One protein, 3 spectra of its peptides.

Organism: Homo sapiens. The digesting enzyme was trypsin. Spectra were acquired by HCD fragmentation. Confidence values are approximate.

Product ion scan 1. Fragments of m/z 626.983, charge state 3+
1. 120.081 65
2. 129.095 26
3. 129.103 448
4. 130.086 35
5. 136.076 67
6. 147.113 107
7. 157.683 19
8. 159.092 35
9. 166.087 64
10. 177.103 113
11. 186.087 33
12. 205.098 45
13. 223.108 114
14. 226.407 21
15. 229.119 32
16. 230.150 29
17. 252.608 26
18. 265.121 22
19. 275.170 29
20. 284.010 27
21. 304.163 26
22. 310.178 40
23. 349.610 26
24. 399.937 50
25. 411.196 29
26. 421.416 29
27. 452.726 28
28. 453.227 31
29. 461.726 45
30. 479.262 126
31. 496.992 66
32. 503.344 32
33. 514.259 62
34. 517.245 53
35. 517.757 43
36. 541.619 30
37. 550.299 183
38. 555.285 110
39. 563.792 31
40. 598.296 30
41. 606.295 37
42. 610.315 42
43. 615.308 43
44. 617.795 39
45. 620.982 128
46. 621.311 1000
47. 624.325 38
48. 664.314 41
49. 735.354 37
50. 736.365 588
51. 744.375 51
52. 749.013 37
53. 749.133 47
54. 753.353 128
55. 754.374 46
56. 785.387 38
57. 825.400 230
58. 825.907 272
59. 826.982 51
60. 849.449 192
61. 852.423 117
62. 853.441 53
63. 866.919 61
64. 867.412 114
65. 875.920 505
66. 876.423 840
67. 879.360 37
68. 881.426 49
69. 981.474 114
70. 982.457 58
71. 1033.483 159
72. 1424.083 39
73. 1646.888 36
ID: KTYFTEKEVQ(+0.98)QWYK
Match probability: 95%
Interpreted peaks: 120.081: immonium F, 129.103: y1-18, 130.086: y1-17, 136.076: immonium Y, 147.113: y1, 159.092: immonium W, 229.119: int. EV, 230.150: b2, 265.121: int. TY, 310.178: y2, 514.259: b8^2, 555.285: y8^2, 563.792: b9^2, 620.982: parent-18^3, 621.311: parent-17^3, 624.325: y4, 735.354: y11-17^2, 753.353: y5, 785.387: b12^2, 825.400: y12^2, 825.907: y12^2 M+1, 852.423: y6, 866.919: b13^2, 867.412: y13-17^2, 875.920: y13^2, 876.423: y13^2 M+1, 981.474: y7
Probably co-isolated: FIKDC(+57.02)PSGQLDAAGFQK/3 at m/z 627.98, with 275.170: y2, 479.262: y4, 550.299: y5, 664.314: b5, 736.365: y7, 849.449: y8, 1033.483: b9

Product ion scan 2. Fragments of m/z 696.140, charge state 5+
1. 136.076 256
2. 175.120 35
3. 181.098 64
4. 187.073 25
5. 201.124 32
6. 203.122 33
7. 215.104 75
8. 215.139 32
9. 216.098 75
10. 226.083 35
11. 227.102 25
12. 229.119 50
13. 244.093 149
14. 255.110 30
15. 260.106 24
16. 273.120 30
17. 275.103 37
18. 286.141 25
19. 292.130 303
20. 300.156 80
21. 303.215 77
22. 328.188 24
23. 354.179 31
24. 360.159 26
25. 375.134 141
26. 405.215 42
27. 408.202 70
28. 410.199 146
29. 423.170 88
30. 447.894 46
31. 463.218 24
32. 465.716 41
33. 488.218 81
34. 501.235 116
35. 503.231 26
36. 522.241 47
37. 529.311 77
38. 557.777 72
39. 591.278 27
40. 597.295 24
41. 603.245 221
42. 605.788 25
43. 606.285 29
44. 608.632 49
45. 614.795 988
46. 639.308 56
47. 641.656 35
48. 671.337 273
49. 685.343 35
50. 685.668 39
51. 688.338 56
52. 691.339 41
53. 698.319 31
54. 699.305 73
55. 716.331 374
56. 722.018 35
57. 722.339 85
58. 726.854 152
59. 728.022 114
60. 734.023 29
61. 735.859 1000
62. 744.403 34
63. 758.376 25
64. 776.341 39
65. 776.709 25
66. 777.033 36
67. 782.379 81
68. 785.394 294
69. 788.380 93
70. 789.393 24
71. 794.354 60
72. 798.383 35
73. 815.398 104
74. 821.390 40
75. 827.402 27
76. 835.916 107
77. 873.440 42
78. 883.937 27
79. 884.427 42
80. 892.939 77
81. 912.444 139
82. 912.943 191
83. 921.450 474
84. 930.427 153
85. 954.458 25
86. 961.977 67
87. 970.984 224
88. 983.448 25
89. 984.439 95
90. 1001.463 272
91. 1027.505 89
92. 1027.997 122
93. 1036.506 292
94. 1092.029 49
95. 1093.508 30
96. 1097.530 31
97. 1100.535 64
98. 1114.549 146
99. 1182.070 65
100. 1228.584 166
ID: NEMLDIVDAIYQMVGNTVELPEEENTPEKR
Match probability: 99%
Interpreted peaks: 136.076: immonium Y, 175.120: y1, 187.073: int. DA, 201.124: int. TV, 215.104: int. VD, 216.098: a2, 226.083: b2-18, 227.102: int. PE, 229.119: int. LD, 244.093: b2, 255.110: int. GNT-18, 260.106: int. QM, 273.120: int. GNT, 286.141: int. VDA, 292.130: int. YQ, 300.156: int. DAI, 303.215: y2, 328.188: int. DIV, 360.159: int. MLD, 375.134: b3, 405.215: int. IYQ, 410.199: y10^3, 423.170: int. YQM, 447.894: y11^3, 463.218: int. DAIY, 488.218: b4, 522.241: int. YQMV, 529.311: y4, 603.245: b5, 605.788: y10-18^2, 606.285: y10-17^2, 614.795: y10^2, 671.337: y11^2, 688.338: a6, 691.339: y18^3, 698.319: b6-18, 699.305: b6-17, 716.331: b6, 726.854: y12-18^2, 734.023: y19^3, 735.859: y12^2, 744.403: y6, 785.394: y13^2, 788.380: y20^3, 815.398: b7, 827.402: y14-17^2, 835.916: y14^2, 873.440: y7, 883.937: y15-18^2, 884.427: y15-17^2, 892.939: y15^2, 912.444: y16-18^2, 912.943: y16-17^2, 921.450: y16^2, 930.427: b8, 961.977: y17-18^2, 970.984: y17^2, 983.448: b9-18, 984.439: b9-17, 1001.463: b9, 1027.505: y18-18^2, 1027.997: y18-17^2, 1036.506: y18^2, 1092.029: y19-17^2, 1097.530: b10-17, 1100.535: y19^2, 1114.549: b10, 1182.070: y20^2, 1228.584: y10

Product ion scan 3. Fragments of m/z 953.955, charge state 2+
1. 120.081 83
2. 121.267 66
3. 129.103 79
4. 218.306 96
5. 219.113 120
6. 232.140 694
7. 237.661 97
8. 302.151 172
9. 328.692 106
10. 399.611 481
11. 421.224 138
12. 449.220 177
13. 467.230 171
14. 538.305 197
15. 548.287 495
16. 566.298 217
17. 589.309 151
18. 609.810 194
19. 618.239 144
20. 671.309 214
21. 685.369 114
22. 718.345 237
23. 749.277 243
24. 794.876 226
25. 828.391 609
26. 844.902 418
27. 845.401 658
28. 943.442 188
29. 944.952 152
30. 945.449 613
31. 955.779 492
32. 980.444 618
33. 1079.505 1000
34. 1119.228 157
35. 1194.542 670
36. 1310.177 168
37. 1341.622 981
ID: FATFVFN(+0.98)VFDENKDGR
Match probability: 99%
Interpreted peaks: 120.081: immonium F, 219.113: b2, 232.140: y2, 302.151: b3-18, 449.220: b4-18, 467.230: b4, 538.305: a5, 548.287: b5-18, 566.298: b5, 589.309: y5, 671.309: y11^2, 718.345: y6, 828.391: b7, 844.902: y14^2, 845.401: y14^2 M+1, 944.952: parent-18^2, 945.449: parent-17^2, 980.444: y8, 1079.505: y9, 1194.542: y10

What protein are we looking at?
Neuronal calcium sensor 1 (NCS1, P62166).

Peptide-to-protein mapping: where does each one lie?
KTYFTEKEVQQWYK (19-32), FATFVFNVFDENKDGR (64-79), NEMLDIVDAIYQMVGNTVELPEEENTPEKR (119-148).

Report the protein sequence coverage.
The sequence coverage is 60 of 190 residues, equal to 32%.